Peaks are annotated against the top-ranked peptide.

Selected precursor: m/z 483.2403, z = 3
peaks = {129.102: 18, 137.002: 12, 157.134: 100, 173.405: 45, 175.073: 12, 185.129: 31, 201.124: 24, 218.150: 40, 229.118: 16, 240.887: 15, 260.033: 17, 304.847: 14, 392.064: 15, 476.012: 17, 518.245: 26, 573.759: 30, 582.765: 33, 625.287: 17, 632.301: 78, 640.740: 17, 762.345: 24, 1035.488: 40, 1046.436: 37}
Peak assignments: 218.15 [y2], 625.29 [y5], 762.35 [y6], 1035.49 [y9], 518.25 [y9^2], 582.77 [y10^2], 632.30 [y11^2], 185.13 [b2], 129.10 [y1-H2O], 201.12 [y2-NH3], 573.76 [y10-H2O^2], 157.13 [a2], 229.12 [int(VE)]
Possible peptides:
* AIVEATTHYQ[Deamidated]DAK: very likely
Share of listed intensity explained: 71% | Bond coverage: 6 of 12 | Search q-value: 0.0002 | Source protein: Pyridoxal 5'-phosphate synthase subunit PdxS (pdxS, A0A0D8FYU8) | Residues: 253-265 | Organism: Ferrimicrobium acidiphilum

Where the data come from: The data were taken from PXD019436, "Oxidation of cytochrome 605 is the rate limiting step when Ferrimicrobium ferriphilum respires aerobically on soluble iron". organism=Ferrimicrobium acidiphilum DSM 19497. Sample details: strain: DSM 19497; material: cells. The digest was prepared with trypsin. How were the spectra acquired? On Orbitrap Fusion, using HCD.